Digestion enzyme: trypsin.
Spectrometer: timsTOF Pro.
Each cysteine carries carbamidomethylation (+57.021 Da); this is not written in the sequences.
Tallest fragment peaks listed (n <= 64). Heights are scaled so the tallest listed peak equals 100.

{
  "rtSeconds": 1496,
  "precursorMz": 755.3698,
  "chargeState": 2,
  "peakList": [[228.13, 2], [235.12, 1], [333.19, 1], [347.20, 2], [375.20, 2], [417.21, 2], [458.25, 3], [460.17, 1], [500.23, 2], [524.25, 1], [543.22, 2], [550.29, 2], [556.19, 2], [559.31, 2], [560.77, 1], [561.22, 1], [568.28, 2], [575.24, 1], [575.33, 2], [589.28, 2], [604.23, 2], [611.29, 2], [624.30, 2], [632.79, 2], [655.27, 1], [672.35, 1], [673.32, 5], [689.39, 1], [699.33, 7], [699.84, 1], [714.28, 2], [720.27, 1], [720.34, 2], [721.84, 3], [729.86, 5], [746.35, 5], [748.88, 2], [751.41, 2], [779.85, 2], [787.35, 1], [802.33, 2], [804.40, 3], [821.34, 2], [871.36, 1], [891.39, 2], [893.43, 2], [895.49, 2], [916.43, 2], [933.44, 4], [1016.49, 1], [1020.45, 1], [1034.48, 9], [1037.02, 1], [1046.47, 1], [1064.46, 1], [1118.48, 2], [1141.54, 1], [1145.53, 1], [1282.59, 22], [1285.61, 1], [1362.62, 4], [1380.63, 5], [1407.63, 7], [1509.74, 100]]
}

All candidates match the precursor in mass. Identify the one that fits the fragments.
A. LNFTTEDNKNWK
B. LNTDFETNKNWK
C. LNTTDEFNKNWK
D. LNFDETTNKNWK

Answer: A (LNFTTEDNKNWK). A count of matched b and y ions gives 11 for A, 6 for B, 6 for C and 8 for D.

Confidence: 0.99
Peak identities: 333.19 y2; 575.33 y4; 689.39 y5; 804.40 y6; 933.44 y7; 1034.48 y8; 568.28 y9^2+; 1282.59 y10; 228.13 b2; 375.20 b3; 589.28 b10^2+; 672.35 y5-17; 916.43 y7-17; 1016.49 y8-18; 1046.47 b9-17; 673.32 b11-18^2+; 347.20 a3; 746.35 p-18^2+; 1509.74 p; 460.17 internal TEDN